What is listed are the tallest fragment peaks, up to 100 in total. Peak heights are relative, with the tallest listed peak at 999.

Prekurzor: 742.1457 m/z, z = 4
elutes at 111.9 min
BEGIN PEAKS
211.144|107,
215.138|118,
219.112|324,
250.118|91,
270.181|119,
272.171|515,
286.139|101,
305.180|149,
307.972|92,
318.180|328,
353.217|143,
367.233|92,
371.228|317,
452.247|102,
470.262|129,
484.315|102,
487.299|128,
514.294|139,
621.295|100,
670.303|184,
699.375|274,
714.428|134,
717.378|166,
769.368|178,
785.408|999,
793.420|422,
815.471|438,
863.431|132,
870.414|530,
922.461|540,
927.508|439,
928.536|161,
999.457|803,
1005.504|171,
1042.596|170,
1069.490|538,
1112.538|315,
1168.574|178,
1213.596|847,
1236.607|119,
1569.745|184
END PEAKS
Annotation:
272.171 → y2 +PR
487.299 → y4 +SK
714.428 → y6 +NL
815.471 → y7 +T
1042.596 → y9 +NI
785.408 → y14²⁺
717.378 → b7
927.508 → b9 +PL
699.375 → b7-H2O
286.139 → internal-PTS
470.262 → internal-PTSLA
Potential peptides:
1. SKDTALTPLPTSLAPSNNDNITNLSKPR, 90%
Formula: C126H213N37O45
Calculated monoisotopic mass: 2964.5516 Da
Explained intensity: 31%
Bonds covered: 8 of 27
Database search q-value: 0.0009
From protein: mRNA decay factor CTH1 (CTH1, P47976)
Residues the ladder does not order: S1-T7, P8-L9, P10-A14, P15-D19, N20-I21, N23-L24, S25-K26, P27-R28

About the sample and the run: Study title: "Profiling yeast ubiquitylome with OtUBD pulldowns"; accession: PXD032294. Source species: Saccharomyces cerevisiae. Protease used: trypsin. The mass spectrometer used for acquisition was Q Exactive.